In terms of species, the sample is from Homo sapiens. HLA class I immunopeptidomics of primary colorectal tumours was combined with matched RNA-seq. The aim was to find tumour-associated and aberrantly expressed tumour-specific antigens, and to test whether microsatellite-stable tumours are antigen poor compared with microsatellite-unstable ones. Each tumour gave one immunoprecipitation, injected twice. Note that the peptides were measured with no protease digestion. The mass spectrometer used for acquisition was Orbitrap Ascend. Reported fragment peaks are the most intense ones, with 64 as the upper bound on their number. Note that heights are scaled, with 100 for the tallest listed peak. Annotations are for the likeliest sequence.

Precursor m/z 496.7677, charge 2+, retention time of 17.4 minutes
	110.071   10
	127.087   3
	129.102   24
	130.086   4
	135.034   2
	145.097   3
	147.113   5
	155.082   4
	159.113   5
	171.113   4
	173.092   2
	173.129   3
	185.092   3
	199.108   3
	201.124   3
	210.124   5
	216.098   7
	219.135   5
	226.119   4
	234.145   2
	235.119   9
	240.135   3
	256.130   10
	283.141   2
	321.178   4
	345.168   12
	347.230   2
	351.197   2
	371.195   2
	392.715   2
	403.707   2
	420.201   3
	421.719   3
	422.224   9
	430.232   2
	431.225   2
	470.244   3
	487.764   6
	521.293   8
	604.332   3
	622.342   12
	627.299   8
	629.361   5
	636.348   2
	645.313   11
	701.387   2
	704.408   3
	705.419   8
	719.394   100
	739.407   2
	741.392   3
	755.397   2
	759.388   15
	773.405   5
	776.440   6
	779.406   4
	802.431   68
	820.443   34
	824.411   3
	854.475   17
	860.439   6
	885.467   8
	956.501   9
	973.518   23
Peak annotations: y1+ 147.113; y2+ 234.145; y3+ 321.178; y4+ 422.224; y5+ 521.293; y6+ 622.342; y7+ 719.394; y8+ 820.443; b2+ 173.092; b4+ 371.195; b8+ 759.388; y1-H2O+ 129.102; y1-NH3+ 130.086; y6-H2O+ 604.332; y7-H2O+ 701.387; y7-H2O++ 351.197; y8-H2O+ 802.431; b2-H2O+ 155.082; b3-H2O+ 256.130; a2+ 145.097; precursor-H2O++ 487.764; int. TP-CO 171.113; int. TV-CO 173.129; int. TP 199.108; int. TV 201.124
Candidate: ATTPTVTSSK
P(correct): 99%
Modified residues: none
Calculated mass: 991.5186 Da
Precursor error: +2.3 ppm
Matched intensity: 61%
Backbone bonds with an ion: 8 of 9
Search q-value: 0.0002
Protein: Mucin-5B (MUC5B, Q9HC84)